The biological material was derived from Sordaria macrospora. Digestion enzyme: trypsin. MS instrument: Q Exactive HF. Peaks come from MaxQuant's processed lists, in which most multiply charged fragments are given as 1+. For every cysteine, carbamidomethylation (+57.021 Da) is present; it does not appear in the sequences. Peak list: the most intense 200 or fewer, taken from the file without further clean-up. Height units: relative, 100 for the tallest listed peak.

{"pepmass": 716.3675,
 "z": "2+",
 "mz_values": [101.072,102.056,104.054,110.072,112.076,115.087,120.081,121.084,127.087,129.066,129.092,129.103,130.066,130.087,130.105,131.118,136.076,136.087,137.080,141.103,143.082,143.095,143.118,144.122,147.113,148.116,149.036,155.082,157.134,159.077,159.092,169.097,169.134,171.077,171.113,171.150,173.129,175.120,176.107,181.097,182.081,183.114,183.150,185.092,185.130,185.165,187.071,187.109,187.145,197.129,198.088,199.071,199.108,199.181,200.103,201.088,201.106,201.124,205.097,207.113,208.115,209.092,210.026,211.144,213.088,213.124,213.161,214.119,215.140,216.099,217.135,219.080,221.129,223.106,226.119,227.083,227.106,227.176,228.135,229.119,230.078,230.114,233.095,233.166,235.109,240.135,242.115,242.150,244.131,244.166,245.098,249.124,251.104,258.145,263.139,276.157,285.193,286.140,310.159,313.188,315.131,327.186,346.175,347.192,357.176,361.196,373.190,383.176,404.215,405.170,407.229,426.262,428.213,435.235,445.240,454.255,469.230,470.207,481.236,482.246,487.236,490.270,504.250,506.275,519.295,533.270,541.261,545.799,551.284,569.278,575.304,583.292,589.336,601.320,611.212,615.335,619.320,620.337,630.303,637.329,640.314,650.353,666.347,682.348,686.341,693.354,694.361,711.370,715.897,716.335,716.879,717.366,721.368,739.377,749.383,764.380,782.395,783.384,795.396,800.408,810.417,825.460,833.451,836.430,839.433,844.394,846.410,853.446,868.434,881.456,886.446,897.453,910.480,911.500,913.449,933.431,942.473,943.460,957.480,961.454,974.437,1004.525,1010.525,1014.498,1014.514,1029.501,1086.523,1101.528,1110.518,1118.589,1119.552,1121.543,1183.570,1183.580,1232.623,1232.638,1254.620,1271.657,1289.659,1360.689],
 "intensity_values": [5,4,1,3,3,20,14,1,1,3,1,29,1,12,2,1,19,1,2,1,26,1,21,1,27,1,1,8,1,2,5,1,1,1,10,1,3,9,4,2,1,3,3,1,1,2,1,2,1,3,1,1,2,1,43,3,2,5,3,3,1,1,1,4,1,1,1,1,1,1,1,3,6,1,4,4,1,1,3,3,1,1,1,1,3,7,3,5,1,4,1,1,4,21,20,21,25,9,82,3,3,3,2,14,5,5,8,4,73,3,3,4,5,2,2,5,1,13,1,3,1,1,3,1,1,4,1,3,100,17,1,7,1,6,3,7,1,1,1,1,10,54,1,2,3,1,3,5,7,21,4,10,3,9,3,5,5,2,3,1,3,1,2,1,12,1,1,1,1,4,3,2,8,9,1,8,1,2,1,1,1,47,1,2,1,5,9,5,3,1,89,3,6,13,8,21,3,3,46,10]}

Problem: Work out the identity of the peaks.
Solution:
551.284 y5
1119.552 y8
404.215 y4
650.353 y6
1004.525 y7
1289.659 y10
200.103 b3
129.103 y1-18
147.113 y1
143.082 b2
285.193 a4
258.145 y2-18
1232.638 y9
276.157 y2
143.118 internal GL-28
115.087 a2
569.278 internal DK(+226.08)V
120.081 imm. F
347.192 y3
470.207 internal DK(+226.08)
130.087 y1-17
640.314 internal GLDK(+226.08)
171.113 internal GL
1360.689 y11
286.140 internal GLD
583.292 internal LDK(+226.08)
601.320 internal K(+226.08)VF
782.395 b6
428.213 b5
764.380 b6-18
201.124 internal LD-28
357.176 internal AGLD
101.072 internal AG-28
242.150 internal AGL
533.270 y5-18
881.456 b7
102.056 imm. E
1271.657 y10-18
313.188 b4
229.119 internal LD
201.088 internal AE
129.066 internal AG
205.097 internal FG
130.105 y1-18 isotope
201.106 b3 isotope
121.084 imm. F isotope
148.116 y1 isotope
144.122 internal GL-28 isotope

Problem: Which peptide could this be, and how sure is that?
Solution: AAGLDK(+226.08)VFGAEK
Probability: 90%

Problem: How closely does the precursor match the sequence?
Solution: The error is -1.6 ppm relative to the theoretical m/z of 716.3687.

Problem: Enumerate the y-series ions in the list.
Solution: y1, y2, y3, y4, y5, y6, y7, y8, y9, y10 and y11.